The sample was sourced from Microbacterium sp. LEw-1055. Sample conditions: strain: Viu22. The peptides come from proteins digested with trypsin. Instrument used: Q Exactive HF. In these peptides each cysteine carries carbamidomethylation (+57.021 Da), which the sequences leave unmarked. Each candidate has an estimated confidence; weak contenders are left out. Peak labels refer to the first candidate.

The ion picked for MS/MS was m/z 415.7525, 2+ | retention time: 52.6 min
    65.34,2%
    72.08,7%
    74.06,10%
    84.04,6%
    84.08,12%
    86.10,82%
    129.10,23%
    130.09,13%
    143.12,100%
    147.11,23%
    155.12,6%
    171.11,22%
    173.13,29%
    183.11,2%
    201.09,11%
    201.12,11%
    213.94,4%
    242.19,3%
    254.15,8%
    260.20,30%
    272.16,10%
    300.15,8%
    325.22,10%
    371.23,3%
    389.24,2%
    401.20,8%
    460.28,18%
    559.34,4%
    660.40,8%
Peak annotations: imm. V = 72.08; imm. T = 74.06; imm. E-H2O = 84.04; imm. K-NH3 = 84.08; imm. L/I = 86.10; y1-H2O = 129.10; y1-NH3 = 130.09; a2 = 143.12; y1 = 147.11; b2 = 171.11; internal TV-CO = 173.13; internal TV-H2O = 183.11; internal AE = 201.09; internal TV = 201.12; y2-H2O = 242.19; b3-H2O = 254.15; y2 = 260.20; b3 = 272.16; internal VAE = 300.15; b4 = 371.23; y3 = 389.24; internal TVAE = 401.20; y4 = 460.28; y5 = 559.34; y6 = 660.40
Candidates, best first:
  GLTVAELK [high, 99%]
Modified residues: none
Formula: C37H67N9O12
Monoisotopic mass: 829.4909 Da
Mass error: -0.6 ppm
Explained intensity: 95%
Measured neutral mass: 829.490 Da